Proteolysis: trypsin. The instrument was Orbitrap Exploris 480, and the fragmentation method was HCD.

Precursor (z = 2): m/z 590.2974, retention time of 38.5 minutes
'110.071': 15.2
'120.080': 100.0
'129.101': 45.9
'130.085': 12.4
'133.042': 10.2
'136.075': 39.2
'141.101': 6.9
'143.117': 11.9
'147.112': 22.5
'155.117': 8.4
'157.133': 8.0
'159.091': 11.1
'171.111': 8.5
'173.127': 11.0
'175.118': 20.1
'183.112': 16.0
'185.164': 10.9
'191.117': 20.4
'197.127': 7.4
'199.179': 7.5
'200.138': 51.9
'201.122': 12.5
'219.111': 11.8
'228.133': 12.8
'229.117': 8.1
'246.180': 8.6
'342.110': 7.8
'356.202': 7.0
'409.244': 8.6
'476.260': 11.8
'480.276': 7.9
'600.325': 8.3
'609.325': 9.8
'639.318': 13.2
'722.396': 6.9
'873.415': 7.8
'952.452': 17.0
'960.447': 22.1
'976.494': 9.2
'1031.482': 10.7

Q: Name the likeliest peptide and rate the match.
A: NLDDLEAYVK [99%]

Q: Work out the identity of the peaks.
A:
* 147.112 = y1
* 246.180 = y2
* 409.244 = y3
* 480.276 = y4
* 609.325 = y5
* 722.396 = y6
* 952.452 = y8
* 228.133 = b2
* 129.101 = y1-H2O
* 130.085 = y1-NH3
* 200.138 = a2
* 136.075 = Imm-Y
Looks chimeric with: FASSFYGPFR/2 at m/z 589.78, with y1 175.118, b2 219.111, y4 476.260, y5 639.318, y7 873.415, y8 960.447, y9 1031.482